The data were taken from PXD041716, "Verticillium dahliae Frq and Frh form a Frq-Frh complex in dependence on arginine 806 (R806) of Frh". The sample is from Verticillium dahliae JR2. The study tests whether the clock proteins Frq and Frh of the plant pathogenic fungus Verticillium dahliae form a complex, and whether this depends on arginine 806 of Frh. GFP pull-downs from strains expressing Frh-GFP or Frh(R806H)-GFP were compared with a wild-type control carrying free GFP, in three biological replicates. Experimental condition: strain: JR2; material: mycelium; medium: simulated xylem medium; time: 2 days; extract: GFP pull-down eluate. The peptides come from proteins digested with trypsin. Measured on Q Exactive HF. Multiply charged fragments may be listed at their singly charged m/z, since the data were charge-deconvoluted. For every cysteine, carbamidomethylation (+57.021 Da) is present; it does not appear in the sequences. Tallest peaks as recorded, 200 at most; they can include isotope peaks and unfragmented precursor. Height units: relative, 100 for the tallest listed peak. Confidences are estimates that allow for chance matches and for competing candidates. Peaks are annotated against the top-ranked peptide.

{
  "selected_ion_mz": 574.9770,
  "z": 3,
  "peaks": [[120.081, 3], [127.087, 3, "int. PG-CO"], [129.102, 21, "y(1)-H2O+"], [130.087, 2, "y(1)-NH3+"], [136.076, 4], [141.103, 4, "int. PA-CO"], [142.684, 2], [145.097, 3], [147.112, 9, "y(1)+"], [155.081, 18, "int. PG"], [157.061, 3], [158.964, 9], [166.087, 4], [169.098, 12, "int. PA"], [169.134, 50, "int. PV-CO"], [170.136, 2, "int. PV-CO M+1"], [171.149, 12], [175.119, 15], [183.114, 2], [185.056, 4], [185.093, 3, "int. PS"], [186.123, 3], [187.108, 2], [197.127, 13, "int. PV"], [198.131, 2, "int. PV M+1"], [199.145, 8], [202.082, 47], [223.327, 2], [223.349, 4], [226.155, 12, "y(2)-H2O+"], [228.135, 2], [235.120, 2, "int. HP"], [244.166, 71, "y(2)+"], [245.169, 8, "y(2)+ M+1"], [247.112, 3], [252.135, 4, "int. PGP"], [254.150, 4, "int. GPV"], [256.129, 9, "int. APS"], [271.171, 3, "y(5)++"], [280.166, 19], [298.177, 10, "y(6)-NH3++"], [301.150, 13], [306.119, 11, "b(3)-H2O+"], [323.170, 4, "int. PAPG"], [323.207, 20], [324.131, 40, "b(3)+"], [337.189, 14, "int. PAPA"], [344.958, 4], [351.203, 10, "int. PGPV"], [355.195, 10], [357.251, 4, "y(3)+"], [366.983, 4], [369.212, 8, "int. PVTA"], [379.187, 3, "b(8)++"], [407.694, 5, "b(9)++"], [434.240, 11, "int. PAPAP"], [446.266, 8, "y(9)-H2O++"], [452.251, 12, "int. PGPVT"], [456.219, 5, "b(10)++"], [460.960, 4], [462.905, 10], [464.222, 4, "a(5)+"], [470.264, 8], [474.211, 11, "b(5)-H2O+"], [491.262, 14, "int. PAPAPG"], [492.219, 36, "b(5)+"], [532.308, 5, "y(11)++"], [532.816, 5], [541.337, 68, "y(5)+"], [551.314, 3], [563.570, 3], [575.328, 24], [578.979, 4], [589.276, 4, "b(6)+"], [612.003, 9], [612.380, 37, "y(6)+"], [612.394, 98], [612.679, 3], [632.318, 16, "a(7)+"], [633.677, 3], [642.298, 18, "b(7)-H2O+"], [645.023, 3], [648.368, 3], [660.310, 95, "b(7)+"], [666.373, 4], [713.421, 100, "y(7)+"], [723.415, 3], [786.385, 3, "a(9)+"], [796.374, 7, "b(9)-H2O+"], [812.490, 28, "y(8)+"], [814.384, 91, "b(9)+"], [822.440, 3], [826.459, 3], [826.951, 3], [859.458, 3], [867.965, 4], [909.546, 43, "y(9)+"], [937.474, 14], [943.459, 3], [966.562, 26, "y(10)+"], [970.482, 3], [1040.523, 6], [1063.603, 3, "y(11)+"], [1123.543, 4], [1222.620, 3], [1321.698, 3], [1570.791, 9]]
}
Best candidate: EGHPAPAPGPVTAPSLPK, near certain
Modified residues: none; Formula: C78H123N21O23; Theoretical neutral mass: 1721.9101 Da; Matched intensity: 69%; Neutral mass: 1721.909 Da; Order not shown by the fragments: E1-H3, P4-A5, P14-S15